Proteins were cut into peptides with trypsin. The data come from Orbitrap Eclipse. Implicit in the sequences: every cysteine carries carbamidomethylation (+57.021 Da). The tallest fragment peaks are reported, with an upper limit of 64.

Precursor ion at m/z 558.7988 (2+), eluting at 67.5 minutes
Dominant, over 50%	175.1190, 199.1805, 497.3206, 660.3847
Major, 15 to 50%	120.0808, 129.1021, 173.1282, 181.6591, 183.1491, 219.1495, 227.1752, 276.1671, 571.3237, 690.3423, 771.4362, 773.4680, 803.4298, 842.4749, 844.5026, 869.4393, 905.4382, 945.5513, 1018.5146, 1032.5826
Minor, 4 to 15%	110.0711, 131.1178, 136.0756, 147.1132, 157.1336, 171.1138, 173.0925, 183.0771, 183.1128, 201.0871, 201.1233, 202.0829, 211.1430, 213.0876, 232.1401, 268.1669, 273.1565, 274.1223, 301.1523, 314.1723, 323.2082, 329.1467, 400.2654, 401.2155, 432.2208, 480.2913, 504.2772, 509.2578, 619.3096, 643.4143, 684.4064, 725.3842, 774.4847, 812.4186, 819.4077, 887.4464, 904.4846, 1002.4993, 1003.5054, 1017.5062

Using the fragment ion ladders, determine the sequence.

With m/z 558.7988 and charge 2+, the precursor has a neutral mass of 1115.583 Da.

y ions, from the C-terminus, starting at water plus a proton (19.018):
y1 175.1190: +156.1012 = R
y2 276.1671: +101.0481 = T
y4 504.2772: +228.1101 = maybe D + L/I, or E + V, or M + P; order not shown
y5 619.3096: +115.0324 = D
y6 690.3423: +71.0327 = A
y7 803.4298: +113.0875 = L/I
End of the y ladder to MH+: 313.16 = residues not identified by this step

The b series goes from the N-terminus, and its starting value is a proton (1.007):
b2 201.0871: +200.0798 = maybe A + E; order not shown
b3 314.1723: +113.0852 = L/I

From these steps alone: [200.0798]LLAD[228.1101]TR. Each L may be isoleucine.

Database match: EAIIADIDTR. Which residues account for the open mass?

Gap 200.0798 -> EA (200.080)
Gap 228.1101 -> ID (228.111)
The whole peptide comes to 1115.582 Da, against 1115.583 measured.

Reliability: confident
Peak labels:
y1	175.1190
y7	803.4298
y6	690.3423
y2	276.1671
y5	619.3096
a2	173.0925
b2-H2O	183.0771
b2	201.0871
y4	504.2772
b3	314.1723
y5-H2O²⁺	301.1523